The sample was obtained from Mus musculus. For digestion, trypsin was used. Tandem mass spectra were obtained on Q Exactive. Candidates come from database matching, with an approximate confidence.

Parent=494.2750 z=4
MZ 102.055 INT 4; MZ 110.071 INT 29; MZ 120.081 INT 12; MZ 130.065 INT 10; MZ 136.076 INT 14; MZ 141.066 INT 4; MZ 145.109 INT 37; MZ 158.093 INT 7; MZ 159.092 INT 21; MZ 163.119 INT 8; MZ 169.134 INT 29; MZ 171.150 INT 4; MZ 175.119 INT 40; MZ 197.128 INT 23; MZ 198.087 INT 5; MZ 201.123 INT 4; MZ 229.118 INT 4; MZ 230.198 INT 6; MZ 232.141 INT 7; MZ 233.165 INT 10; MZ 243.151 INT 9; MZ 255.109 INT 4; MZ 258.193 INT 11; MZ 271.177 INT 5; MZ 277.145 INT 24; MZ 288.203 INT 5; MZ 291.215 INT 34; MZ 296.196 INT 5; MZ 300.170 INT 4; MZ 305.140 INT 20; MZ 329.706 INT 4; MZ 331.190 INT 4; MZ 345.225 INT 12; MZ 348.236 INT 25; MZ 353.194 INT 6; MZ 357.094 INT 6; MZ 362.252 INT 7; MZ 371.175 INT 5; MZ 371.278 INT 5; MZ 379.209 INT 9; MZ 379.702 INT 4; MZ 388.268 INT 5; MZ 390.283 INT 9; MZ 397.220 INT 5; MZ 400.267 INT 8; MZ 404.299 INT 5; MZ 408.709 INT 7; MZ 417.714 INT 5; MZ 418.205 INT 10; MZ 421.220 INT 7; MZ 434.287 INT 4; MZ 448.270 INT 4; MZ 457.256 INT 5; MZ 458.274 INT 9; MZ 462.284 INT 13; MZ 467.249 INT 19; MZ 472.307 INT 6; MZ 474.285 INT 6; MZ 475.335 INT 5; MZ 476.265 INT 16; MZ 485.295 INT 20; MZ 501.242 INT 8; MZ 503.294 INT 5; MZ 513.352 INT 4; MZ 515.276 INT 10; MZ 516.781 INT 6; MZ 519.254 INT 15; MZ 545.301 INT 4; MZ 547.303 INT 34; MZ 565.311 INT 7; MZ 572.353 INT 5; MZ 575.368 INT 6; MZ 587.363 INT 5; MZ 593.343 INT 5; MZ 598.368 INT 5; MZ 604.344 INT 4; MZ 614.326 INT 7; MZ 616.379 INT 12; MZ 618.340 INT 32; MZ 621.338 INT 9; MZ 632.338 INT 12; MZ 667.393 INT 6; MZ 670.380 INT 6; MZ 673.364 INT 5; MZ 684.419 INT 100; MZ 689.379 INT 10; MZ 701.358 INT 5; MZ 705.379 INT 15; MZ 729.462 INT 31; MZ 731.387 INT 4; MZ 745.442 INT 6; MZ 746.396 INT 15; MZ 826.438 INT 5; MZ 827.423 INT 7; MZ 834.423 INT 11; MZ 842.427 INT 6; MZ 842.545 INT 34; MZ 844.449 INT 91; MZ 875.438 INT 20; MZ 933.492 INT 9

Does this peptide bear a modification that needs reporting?
Yes, the following: an iTRAQ 4-plex tag on the N-terminus and an iTRAQ 4-plex tag on K17.

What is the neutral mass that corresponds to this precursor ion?
Computed: 1973.071 Da. Method: (m/z − 1.00728) × 4.

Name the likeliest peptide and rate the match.
(itraq4)-SIMAAAGVPVVEGYHGK(itraq4)
Reliability: 99%
Other possibilities: -

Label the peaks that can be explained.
{"291.215": "y1", "348.236": "y2", "485.295": "y3", "243.151": "y3 2+", "705.379": "y5", "353.194": "y5 2+", "834.423": "y6", "417.714": "y6 2+", "933.492": "y7", "467.249": "y7 2+", "516.781": "y8 2+", "565.311": "y9 2+", "232.141": "b1", "345.225": "b2", "476.265": "b3", "547.303": "b4", "618.340": "b5", "689.379": "b6", "746.396": "b7", "408.709": "y6-H2O 2+", "448.270": "a3", "296.196": "internal-VPV", "102.055": "imm. E", "110.071": "imm. H", "136.076": "imm. Y", "145.109": "tag ion"}

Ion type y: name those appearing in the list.
y1, y2, y3, y5, y6, y7, y8 and y9.

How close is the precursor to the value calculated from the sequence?
The m/z should be 494.2735 in theory, so the error is +3.1 ppm.